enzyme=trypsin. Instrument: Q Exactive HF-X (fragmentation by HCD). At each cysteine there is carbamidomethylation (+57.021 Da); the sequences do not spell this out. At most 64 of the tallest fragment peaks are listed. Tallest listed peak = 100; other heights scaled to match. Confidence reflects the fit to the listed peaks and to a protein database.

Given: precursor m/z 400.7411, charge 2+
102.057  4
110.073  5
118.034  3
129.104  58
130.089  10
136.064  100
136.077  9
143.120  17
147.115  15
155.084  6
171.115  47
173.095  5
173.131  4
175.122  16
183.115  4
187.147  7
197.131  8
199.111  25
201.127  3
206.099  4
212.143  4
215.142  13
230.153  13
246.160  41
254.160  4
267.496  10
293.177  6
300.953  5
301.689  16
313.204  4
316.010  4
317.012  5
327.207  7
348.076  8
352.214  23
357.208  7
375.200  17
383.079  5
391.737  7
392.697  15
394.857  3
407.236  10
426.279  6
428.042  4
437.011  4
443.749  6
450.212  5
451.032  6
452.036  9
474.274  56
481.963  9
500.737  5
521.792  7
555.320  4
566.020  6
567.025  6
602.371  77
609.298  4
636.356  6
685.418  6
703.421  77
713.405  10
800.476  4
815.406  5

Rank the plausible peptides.
PTKVEAR
Chance of being right: 0.99

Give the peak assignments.
102.057 is E immonium, 171.115 is a2, 175.122 is y1, 199.111 is b2, 212.143 is TK-H2O internal, 230.153 is TK internal, 246.160 is y2, 293.177 is y5-NH3++, 301.689 is y5++, 327.207 is b3, 352.214 is y6++, 375.200 is y3, 391.737 is precursor-H2O++, 426.279 is b4, 474.274 is y4, 555.320 is b5, 602.371 is y5, 703.421 is y6, 800.476 is precursor